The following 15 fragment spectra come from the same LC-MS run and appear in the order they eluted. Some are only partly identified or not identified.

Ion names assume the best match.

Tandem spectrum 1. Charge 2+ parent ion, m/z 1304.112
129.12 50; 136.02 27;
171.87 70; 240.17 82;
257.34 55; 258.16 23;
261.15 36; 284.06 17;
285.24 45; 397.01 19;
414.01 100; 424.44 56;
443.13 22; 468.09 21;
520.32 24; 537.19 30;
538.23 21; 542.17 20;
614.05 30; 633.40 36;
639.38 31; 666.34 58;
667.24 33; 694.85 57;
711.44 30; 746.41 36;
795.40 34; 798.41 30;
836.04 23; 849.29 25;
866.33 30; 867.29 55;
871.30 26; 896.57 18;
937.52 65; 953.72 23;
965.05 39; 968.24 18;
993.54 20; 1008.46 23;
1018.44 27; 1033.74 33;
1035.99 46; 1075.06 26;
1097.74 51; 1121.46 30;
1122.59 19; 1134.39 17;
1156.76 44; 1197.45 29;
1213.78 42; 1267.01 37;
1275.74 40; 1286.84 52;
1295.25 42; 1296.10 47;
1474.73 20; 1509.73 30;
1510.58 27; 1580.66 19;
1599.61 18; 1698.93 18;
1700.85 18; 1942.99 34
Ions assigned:
y2	261.15
y3	424.44
y4	537.19
y5	666.34
y6	795.40
y7	866.33
y8	937.52
y9	1008.46
y14	1509.73
y15	1580.66
y20^2+	1033.74
y21^2+	1097.74
y24^2+	1275.74
b2	171.87
b3	285.24
b4	414.01
b5	542.17
b6	639.38
b12	1213.78
b16	1599.61
b17^2+	836.04
b21^2+	1035.99
y1-18	129.12
y4-17	520.32
y7-17	849.29
b4-17	397.01
a3	257.34
parent-18^2+	1295.25
parent-17^2+	1296.10
Y immonium	136.02
y5 13C	667.24
y14 13C	1510.58
Rank 1: GNLEKPASTEAN[Deamidated]GSQNAAAEELYNK (prob. 90%)
Modified residues: deamidation on N12
Monoisotopic mass: 2606.2096 Da
Species: Xenopus laevis

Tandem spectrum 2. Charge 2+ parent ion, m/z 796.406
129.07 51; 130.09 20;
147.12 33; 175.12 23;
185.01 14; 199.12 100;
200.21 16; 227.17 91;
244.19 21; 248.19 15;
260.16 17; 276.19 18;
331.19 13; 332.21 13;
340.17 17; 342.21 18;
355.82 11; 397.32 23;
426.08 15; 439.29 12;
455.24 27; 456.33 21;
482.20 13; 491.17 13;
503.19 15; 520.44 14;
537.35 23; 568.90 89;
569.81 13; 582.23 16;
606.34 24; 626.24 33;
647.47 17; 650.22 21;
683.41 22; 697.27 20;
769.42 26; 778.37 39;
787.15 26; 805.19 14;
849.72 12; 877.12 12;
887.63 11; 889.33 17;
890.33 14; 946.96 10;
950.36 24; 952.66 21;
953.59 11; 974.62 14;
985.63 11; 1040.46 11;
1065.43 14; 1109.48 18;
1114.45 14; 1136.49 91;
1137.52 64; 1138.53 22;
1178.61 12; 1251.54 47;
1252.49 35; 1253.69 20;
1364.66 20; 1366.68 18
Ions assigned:
y1	147.12
y2	248.19
y4	491.17
y5	606.34
y9^2+	520.44
y10	1136.49
y10^2+	568.90
y11	1251.54
y11^2+	626.24
y12	1364.66
b2	227.17
b3	340.17
b4	455.24
b9	985.63
y1-18	129.07
a2	199.12
parent-18^2+	787.15
y10 13C	1137.52
y11 13C	1252.49
Rank 1: LLIDPSSMQDKDTK with an M+1 precursor (prob. 99%)
Modified residues: none
Monoisotopic mass: 1589.7971 Da
Species: Xenopus laevis

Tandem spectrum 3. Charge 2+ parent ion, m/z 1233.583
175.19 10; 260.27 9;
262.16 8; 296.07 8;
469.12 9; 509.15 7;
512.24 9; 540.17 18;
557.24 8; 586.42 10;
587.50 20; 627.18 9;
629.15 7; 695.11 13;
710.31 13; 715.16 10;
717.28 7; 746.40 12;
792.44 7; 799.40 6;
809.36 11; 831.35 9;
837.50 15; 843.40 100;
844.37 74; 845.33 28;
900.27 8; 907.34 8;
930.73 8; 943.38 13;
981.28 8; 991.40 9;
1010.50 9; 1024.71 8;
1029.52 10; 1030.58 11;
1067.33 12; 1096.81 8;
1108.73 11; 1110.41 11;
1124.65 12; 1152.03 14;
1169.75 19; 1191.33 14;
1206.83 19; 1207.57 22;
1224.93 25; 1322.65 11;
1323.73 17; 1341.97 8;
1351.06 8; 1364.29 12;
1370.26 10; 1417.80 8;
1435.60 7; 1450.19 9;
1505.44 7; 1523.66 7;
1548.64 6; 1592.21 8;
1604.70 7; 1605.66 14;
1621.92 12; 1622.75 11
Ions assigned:
y7	746.40
y8	843.40
y10	1029.52
y12^2+	629.15
b3	296.07
b5	540.17
b6	627.18
b11	1108.73
b12	1207.57
b13	1322.65
b14	1435.60
b16	1621.92
y11-18	1124.65
b10-18	991.40
b14-18	1417.80
b16-17	1604.70
a5	512.24
b16 13C	1622.75
Rank 1: SAHDESPGNNVVDISVPPTTDGQK with an M+2 precursor (prob. 65%) / SAHDESPGNN[Deamidated]VVDISVPPTTDGQK with an M+1 precursor (prob. 10%) / SAHDESPGN[Deamidated]NVVDISVPPTTDGQK with an M+1 precursor (prob. 10%)

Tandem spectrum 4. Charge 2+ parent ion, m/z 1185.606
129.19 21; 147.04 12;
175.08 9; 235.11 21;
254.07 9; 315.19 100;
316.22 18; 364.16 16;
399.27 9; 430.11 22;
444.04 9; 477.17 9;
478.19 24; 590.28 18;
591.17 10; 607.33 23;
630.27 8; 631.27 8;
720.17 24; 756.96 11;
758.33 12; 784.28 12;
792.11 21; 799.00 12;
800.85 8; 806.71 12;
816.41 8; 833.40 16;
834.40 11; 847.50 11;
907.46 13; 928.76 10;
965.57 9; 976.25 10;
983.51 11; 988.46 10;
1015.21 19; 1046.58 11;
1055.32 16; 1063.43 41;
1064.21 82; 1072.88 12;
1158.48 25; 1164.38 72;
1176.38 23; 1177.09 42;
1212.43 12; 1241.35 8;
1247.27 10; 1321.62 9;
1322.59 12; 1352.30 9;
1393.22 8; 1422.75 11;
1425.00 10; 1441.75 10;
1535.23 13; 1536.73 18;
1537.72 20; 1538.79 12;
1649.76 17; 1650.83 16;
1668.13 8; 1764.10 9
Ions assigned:
y1	147.04
y3	315.19
y4	430.11
y6	630.27
y7	758.33
y11	1158.48
y12	1321.62
y13	1422.75
y14	1536.73
y15	1649.76
y18^2+	1015.21
y19^2+	1063.43
b4	478.19
b5	607.33
b7	833.40
b12	1441.75
b13^2+	756.96
b5-17	590.28
b7-17	816.41
parent-18^2+	1176.38
y14 13C	1537.72
y15 13C	1650.83
Rank 1: DKPHEIINTYTEAVQTVDPAK with an M+1 precursor (prob. 99%)
Modified residues: none
Monoisotopic mass: 2368.1911 Da
Species: Xenopus laevis

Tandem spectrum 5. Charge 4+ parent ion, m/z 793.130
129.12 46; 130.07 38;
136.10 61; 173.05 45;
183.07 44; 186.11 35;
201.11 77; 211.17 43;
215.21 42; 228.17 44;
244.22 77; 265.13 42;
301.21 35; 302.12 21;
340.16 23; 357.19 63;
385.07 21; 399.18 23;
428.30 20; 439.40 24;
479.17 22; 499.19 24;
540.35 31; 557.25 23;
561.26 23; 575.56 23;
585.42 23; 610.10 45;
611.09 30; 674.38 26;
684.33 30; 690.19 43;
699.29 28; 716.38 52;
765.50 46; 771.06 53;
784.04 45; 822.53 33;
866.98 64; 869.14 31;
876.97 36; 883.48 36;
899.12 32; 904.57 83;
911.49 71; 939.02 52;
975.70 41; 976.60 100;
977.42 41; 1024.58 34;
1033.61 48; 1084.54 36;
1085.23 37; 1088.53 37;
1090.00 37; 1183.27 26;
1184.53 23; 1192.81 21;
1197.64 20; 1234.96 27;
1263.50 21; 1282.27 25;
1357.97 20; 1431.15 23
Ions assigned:
y7	904.57
y8	1033.61
y10	1263.50
y12^2+	716.38
y18^3+	699.29
y21^2+	1192.81
b2	228.17
b3	357.19
b5	585.42
b2-17	211.17
b3-17	340.16
a4	428.30
a5	557.25
Y immonium	136.10
Rank 1: VQEVETVEGCNHEVALPADDEYMPLKPR with an M+1 precursor (prob. 90%)
Modified residues: none
Monoisotopic mass: 3167.4904 Da
Species: Xenopus laevis

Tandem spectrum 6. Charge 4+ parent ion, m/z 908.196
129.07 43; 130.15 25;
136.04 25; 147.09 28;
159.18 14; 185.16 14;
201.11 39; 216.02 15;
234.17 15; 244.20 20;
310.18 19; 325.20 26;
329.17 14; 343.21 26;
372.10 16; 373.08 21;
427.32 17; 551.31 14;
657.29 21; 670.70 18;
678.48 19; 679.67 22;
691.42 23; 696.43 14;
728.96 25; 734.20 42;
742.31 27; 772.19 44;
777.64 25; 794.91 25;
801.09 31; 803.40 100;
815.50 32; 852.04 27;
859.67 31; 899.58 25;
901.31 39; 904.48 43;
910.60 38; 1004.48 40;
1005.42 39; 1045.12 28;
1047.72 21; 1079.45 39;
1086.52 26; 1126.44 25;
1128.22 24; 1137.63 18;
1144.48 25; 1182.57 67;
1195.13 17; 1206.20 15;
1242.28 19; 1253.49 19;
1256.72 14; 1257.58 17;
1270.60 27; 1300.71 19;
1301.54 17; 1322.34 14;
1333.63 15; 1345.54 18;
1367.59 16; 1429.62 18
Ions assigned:
y1	147.09
y2	310.18
y4	551.31
y6	815.50
y11	1300.71
y12	1429.62
y19^2+	1137.63
y20^2+	1206.20
y23^3+	904.48
y26^3+	1004.48
b3	343.21
b12^2+	678.48
b13^2+	728.96
b16^2+	910.60
b18^3+	691.42
b19^3+	734.20
b21^3+	801.09
y1-18	129.07
y5-18	696.43
b3-18	325.20
b15-18^2+	852.04
a2	201.11
Y immonium	136.04
y11 13C	1301.54
Rank 1: EVNFKPFGSIVHTYTVHNEEAGEDITYQIYK with an M+1 precursor (prob. 99%)
Modified residues: none
Monoisotopic mass: 3627.7522 Da
Species: Xenopus laevis

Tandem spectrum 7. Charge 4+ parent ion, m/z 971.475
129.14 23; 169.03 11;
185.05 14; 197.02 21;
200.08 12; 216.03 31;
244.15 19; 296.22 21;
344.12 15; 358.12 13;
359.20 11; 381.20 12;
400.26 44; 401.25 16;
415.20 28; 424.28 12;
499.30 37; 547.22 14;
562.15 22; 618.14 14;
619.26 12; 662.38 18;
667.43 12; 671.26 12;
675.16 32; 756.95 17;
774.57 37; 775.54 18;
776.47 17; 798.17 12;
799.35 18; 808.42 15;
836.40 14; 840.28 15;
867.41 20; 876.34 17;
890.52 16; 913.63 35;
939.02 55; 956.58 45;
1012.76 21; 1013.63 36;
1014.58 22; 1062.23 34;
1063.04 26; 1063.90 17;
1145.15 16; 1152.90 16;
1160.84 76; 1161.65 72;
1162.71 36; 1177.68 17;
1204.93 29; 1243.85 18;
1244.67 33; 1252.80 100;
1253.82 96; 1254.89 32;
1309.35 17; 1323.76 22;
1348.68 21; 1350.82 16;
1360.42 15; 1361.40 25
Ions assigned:
y8	956.58
y17^2+	913.63
y19^2+	1013.63
y22^2+	1160.84
y22^3+	774.57
y23^2+	1204.93
b2	216.03
b3	344.12
b4	415.20
b5	562.15
b6	675.16
y1-18	129.14
y2-18	200.08
Rank 1: SQQAFLQNNMSQPSPVVLSGAALHN[Deamidated]FSAVQHQDMAK with an M+1 precursor (prob. 50%) / SQQAFLQNNMSQPSPVVLSGAALHNFSAVQ[Deamidated]HQDMAK with an M+1 precursor (prob. 15%) / SQQAFLQNNMSQPSPVVLSGAALHNFSAVQHQ[Deamidated]DMAK with an M+1 precursor (prob. 15%) / another sequence or form (prob. 20%)
Species: Xenopus laevis

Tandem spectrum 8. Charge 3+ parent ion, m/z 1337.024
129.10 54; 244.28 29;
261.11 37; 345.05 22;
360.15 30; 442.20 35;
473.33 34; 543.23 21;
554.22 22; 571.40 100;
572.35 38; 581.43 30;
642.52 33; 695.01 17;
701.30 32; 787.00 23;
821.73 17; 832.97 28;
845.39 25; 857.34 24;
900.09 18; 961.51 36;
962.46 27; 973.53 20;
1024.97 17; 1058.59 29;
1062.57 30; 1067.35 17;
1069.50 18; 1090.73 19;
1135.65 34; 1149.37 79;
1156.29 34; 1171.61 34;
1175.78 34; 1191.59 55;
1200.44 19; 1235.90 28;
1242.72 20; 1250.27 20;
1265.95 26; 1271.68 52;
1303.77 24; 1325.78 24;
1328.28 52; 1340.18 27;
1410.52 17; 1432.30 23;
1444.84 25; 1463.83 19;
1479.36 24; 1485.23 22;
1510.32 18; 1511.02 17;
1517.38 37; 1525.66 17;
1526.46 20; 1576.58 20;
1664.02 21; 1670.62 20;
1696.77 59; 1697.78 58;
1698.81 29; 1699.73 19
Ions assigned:
y2	261.11
y3	360.15
y4	473.33
y5	572.35
y6	701.30
y8	961.51
y9	1062.57
y36^3+	1303.77
b4	442.20
b11	1191.59
b14	1444.84
b15^2+	787.00
b23^2+	1171.61
b24^2+	1200.44
b26^2+	1328.28
b35^3+	1250.27
y1-18	129.10
y5-18	554.22
y18-18^2+	1024.97
b12-17	1271.68
y8 13C	962.46
Rank 1: VVKDPAMVHLTPGVQIQAGGDDLGQQYQTPYEVIVNK with an M+1 precursor (prob. 90%)
Modified residues: none
Monoisotopic mass: 4007.0463 Da
Species: Xenopus laevis

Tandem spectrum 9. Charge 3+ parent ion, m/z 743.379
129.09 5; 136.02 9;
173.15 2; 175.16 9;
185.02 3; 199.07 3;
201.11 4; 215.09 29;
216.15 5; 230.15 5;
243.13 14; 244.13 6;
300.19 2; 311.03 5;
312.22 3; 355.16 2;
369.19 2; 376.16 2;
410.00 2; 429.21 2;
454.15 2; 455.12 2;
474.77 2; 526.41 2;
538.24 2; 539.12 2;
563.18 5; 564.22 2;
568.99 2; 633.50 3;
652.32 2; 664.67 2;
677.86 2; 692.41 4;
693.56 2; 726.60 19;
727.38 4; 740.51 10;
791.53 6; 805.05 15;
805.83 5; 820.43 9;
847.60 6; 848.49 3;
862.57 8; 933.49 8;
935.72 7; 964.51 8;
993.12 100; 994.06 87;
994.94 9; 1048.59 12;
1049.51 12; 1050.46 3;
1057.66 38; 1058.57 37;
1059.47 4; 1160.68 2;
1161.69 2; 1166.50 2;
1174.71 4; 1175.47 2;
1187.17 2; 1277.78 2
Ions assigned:
y1	175.16
y4	563.18
y5	692.41
y6	820.43
y7	933.49
y9	1160.68
y11^2+	740.51
y12^2+	805.05
y13^2+	862.57
y15^2+	964.51
y16^2+	993.12
y17^2+	1057.66
b2	243.13
b3	300.19
y17-18^2+	1048.59
a2	215.09
Y immonium	136.02
y4 13C	564.22
Rank 1: IEGGFDEYRNILQEQFLR with an M+1 precursor (prob. 99%)
Modified residues: none
Monoisotopic mass: 2226.1069 Da

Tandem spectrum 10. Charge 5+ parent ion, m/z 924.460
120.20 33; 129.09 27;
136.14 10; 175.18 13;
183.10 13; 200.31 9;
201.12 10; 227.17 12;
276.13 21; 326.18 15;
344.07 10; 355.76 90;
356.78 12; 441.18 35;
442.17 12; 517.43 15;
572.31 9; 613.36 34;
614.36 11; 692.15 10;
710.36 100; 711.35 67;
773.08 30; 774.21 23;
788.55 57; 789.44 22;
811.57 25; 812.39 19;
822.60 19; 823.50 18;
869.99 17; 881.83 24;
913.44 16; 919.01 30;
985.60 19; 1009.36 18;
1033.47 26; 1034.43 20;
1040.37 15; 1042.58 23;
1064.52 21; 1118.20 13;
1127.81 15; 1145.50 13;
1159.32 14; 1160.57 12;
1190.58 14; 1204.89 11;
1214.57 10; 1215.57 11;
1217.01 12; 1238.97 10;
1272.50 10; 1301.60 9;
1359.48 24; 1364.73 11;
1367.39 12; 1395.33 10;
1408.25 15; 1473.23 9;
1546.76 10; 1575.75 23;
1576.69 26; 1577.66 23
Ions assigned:
y1	175.18
y5	613.36
y6	710.36
y6^2+	355.76
y7	811.57
y11	1301.60
y19^3+	773.08
y21^2+	1272.50
b2	276.13
b13	1575.75
b13^2+	788.55
y19^2+ or y30^3+	1159.32
F immonium	120.20
Y immonium	136.14
b13 13C	1576.69
Rank 1: FQKPIERIEDDGFPPESSLNYELEREVPLDDFTPPNNLR with an M+2 precursor (prob. 85%) / another sequence or form (prob. 15%)
Modified residues: none
Monoisotopic mass: 4615.2507 Da

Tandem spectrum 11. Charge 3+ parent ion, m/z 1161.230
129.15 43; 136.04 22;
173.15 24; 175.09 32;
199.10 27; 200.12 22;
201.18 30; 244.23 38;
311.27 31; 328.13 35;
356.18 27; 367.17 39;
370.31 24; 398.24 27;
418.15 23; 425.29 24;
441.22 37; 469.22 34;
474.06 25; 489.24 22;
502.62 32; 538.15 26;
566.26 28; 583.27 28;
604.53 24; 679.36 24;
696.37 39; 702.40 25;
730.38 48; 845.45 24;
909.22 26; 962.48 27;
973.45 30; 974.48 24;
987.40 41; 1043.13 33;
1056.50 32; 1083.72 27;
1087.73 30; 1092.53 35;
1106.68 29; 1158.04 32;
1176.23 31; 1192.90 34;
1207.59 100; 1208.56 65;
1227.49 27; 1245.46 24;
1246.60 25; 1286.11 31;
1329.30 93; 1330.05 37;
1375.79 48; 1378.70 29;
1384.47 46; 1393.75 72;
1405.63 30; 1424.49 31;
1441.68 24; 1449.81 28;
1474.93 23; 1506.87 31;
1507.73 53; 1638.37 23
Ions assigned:
y1	175.09
y3	418.15
y4	489.24
y6	730.38
y7	845.45
y8	973.45
y10	1207.59
y10^2+	604.53
y12	1507.73
y17^2+	1043.13
y18^2+	1092.53
y20^2+	1192.90
y23^2+	1329.30
y25^2+	1449.81
y26^2+	1506.87
b2	129.15
b5	356.18
b6	469.22
b7	583.27
b8	696.37
b20^2+	987.40
y18-18^2+	1083.72
b7-17	566.26
b8-17	679.36
b15-18	1378.70
y8 13C	974.48
y10 13C	1208.56
Rank 1: AGGLGLNLQSADTVVIFDSDWNPHQDLQAQDR with an M+1 precursor (prob. 75%) / another sequence or form (prob. 25%)

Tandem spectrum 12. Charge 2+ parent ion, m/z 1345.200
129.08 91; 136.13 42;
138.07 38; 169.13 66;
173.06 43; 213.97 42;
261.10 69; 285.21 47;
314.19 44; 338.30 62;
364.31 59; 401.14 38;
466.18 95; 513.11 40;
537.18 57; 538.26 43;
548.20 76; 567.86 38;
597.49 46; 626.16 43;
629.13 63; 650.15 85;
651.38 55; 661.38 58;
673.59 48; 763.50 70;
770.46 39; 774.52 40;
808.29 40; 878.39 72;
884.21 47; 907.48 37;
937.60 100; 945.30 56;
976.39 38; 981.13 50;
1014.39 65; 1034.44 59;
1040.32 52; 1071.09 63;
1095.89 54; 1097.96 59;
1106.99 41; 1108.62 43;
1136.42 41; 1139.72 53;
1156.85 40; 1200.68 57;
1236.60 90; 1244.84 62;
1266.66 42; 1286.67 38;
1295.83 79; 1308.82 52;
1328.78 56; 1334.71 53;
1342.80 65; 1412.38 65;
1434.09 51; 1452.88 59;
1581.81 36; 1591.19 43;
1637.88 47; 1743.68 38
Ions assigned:
y3	261.10
y4	364.31
y6	548.20
y7	661.38
y8	774.52
y14	1452.88
y23^2+	1244.84
b3	338.30
b4	466.18
b5	537.18
b6	650.15
b7	763.50
b8	878.39
b10	1108.62
b11	1236.60
y1-18	129.08
a2	173.06
Y immonium	136.13
Rank 1: SLHQAILDETKGDYETILIALCGGK with an M+1 precursor (prob. 99%)
Modified residues: none
Monoisotopic mass: 2687.3840 Da

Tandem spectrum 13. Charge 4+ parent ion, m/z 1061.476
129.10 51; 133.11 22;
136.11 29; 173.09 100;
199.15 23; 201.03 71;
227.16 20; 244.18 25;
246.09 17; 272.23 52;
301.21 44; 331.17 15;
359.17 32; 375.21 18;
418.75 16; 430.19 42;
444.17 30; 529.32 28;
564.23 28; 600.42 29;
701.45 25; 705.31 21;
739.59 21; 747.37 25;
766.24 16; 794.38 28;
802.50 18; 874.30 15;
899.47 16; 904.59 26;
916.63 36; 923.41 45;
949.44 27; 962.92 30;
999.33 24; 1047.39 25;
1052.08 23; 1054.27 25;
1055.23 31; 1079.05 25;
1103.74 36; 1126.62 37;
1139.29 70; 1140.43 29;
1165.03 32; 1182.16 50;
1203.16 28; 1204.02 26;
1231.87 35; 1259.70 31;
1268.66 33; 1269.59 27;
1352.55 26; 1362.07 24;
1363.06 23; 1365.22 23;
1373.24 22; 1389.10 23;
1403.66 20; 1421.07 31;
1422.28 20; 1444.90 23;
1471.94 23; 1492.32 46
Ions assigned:
y2	272.23
y3^2+	201.03
y4	564.23
y6	794.38
y7	923.41
y9	1139.29
y10	1268.66
y20^2+	1182.16
y25^2+	1444.90
b2	246.09
b3	359.17
b8-18	949.44
a3	331.17
Y immonium	136.11
y9 13C	1140.43
y10 13C	1269.59
Rank 1: NMIENSMFEEEPDVVDLAKEPTMNPLESEETEYEPR with an M+1 precursor (prob. 90%)
Modified residues: none
Monoisotopic mass: 4240.8650 Da

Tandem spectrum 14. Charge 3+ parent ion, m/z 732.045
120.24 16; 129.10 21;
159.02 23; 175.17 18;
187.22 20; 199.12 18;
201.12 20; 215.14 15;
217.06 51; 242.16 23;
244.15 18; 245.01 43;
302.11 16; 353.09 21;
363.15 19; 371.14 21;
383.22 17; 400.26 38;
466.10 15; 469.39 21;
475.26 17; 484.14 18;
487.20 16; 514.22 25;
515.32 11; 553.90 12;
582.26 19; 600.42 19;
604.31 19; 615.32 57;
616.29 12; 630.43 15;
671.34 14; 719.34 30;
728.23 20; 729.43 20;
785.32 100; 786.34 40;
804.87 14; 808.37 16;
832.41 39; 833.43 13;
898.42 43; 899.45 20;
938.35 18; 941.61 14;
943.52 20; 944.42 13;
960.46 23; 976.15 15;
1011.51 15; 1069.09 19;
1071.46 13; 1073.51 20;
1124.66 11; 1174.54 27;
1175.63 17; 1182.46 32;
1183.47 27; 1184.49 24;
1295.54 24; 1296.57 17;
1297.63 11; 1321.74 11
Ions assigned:
y1	175.17
y4	400.26
y5	514.22
y6	615.32
y7	728.23
y8	785.32
y9	898.42
y10	1011.51
y11	1124.66
b2	245.01
b3	302.11
b8	938.35
b10	1182.46
b11	1295.54
y11-18^2+	553.90
a2	217.06
W immonium	159.02
y5 13C	515.32
y6 13C	616.29
y8 13C	786.34
y9 13C	899.45
b10 13C	1183.47
b11 13C	1296.57
Rank 1: DEGWLAEHMLILGITNPAGR with an M+1 precursor (prob. 99%)
Modified residues: none
Monoisotopic mass: 2192.1048 Da

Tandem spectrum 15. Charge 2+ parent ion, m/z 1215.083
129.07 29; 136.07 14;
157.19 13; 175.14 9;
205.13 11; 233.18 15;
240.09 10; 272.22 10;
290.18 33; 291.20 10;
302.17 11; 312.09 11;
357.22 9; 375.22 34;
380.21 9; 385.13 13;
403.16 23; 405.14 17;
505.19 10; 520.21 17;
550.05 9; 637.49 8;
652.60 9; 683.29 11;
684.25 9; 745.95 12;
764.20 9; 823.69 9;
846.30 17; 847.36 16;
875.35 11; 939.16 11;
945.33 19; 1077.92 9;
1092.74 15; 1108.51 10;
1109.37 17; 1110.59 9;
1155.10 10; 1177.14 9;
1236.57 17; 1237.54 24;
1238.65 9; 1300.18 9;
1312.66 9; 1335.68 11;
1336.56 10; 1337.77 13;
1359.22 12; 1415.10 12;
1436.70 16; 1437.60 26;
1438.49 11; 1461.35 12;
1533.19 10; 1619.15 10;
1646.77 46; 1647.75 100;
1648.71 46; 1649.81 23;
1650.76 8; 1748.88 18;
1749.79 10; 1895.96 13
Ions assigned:
y1	175.14
y3	405.14
y4	520.21
y5	683.29
y6	846.30
y7	945.33
y8	1108.51
y9	1236.57
y10	1335.68
y11	1436.70
y13	1646.77
b2	233.18
b3	290.18
b4	403.16
b3-18	272.22
b4-18	385.13
a2	205.13
a4	375.22
Y immonium	136.07
y10 13C	1336.56
Rank 1: TMGIMFTPLTVQYVYYDTER with an M+1 precursor (prob. 95%)
Modified residues: none
Monoisotopic mass: 2427.1491 Da

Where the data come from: The sample originates from Xenopus laevis. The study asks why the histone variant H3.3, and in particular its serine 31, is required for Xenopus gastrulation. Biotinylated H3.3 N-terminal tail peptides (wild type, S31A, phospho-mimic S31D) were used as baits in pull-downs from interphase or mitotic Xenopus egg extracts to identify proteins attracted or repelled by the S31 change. Sample details: material: egg extract; extract: biotinylated H3.3 N-terminal tail peptide pull-down, streptavidin beads. Protein digestion was performed with trypsin. These are HCD spectra acquired on Orbitrap Fusion. Low-resolution MS/MS; allow 0.5 m/z on fragment masses.